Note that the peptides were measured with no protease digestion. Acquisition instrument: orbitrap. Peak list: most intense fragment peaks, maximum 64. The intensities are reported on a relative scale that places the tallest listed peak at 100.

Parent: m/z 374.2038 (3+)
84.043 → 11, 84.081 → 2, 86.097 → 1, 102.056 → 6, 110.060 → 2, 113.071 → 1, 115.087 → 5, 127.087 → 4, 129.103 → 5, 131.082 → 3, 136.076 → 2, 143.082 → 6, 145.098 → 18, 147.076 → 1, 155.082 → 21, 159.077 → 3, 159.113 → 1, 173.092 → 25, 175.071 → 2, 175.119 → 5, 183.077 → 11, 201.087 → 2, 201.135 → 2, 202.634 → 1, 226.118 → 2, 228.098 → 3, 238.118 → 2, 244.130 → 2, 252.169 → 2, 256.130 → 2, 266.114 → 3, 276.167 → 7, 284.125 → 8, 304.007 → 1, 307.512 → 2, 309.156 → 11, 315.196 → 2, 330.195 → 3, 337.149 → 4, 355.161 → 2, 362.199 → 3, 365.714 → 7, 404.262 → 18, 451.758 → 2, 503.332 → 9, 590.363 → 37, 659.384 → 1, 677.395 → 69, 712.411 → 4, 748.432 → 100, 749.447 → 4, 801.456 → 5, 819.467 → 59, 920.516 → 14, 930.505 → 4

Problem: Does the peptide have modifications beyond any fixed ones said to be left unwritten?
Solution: No reportable modification.

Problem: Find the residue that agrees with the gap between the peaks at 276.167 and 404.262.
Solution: Gap 128.095: lysine (K), residue mass 128.095.

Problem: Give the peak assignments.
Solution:
Imm-E-H2O	84.043
Imm-K-NH3	84.081
a1	102.056
int(AA-CO)	115.087
int(AS-CO)	131.082
int(AA)	143.082
int(SS-CO)	147.076
int(AS)	159.077
a2	173.092
int(SS)	175.071
y1	175.119
b2-H2O	183.077
b2	201.087
y3++	202.634
int(ATA-H2O)	226.118
int(ATA)	244.130
y4++	252.169
y2	276.167
b3-H2O	284.125
y9+++	307.512
y6-H2O++	330.195
b4-H2O	355.161
y7-H2O++	365.714
y3	404.262
y9-H2O++	451.758
y4	503.332
y5	590.363
y6-H2O	659.384
y6	677.395
y7	748.432
y8-H2O	801.456
y8	819.467
y9	920.516

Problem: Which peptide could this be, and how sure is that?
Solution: EATAASSVKTR
Confidence: confident
Next best: -